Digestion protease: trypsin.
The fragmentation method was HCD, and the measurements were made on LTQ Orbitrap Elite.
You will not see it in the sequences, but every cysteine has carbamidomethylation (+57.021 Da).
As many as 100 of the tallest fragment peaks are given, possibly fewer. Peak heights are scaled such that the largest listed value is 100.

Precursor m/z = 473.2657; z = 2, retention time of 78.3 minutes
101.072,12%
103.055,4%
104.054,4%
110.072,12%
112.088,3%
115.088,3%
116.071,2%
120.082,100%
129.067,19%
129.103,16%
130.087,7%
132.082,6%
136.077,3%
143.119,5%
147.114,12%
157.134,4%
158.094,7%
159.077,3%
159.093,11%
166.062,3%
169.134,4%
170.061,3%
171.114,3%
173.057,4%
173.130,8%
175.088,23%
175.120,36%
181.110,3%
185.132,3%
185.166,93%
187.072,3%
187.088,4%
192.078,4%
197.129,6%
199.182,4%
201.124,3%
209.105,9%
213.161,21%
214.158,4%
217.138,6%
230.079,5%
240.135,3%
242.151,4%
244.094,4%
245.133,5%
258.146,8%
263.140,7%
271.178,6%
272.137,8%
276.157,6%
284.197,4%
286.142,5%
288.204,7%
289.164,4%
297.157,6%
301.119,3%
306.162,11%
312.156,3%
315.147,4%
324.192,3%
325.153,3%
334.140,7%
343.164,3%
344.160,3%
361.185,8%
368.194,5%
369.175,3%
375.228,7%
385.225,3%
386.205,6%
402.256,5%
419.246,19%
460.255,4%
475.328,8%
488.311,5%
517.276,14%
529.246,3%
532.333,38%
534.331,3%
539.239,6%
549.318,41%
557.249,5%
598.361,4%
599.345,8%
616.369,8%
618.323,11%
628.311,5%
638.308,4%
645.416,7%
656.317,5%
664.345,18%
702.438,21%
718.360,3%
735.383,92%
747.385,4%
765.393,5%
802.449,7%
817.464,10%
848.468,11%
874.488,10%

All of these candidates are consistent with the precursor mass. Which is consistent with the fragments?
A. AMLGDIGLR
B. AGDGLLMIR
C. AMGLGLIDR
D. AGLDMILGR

Choice B (AGDGLLMIR). b and y ions with a match: 3 for A, 11 for B, 2 for C and 5 for D.

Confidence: near certain, 99%
Peak labels:
ion	m/z
a2	101.072
imm. M	104.054
imm. R-17	112.088
b2	129.067
y1-17	158.094
y1	175.120
int. GDG	230.079
b3	244.094
y2-17	271.178
int. GLL	284.197
int. DGL	286.142
y2	288.204
b4	301.119
int. GDGL	343.164
y3	419.246
y4	532.333
y5	645.416
y6	702.438
y7	817.464
y8	874.488